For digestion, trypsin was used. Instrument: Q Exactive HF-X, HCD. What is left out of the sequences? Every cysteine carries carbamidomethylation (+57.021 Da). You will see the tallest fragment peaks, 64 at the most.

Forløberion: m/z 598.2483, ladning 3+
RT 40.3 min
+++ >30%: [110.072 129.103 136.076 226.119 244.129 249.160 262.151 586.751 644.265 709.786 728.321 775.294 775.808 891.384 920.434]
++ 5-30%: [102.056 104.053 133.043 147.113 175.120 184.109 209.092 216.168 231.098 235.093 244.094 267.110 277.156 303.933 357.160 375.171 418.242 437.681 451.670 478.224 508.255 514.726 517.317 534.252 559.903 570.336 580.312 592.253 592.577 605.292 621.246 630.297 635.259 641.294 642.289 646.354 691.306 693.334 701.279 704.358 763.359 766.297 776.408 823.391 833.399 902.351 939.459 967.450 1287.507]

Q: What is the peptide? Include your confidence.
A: DKMMN(deam)GSHYSYSESR
Estimated confidence: 0.99

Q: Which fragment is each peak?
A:
175.120 → y1
262.151 → y2
478.224 → y4
641.294 → y5
728.321 → y6
891.384 → y7
514.726 → y8(2+)
586.751 → y10(2+)
1287.507 → y11
644.265 → y11(2+)
709.786 → y12(2+)
559.903 → y14(3+)
244.129 → b2
375.171 → b3
621.246 → b5
902.351 → b8
766.297 → b13(2+)
437.681 → y7-17(2+)
635.259 → y11-18(2+)
701.279 → y12-17(2+)
226.119 → b2-18
357.160 → b3-18
592.577 → precursor-17(3+)
102.056 → imm E
104.053 → imm M
110.072 → imm H
136.076 → imm Y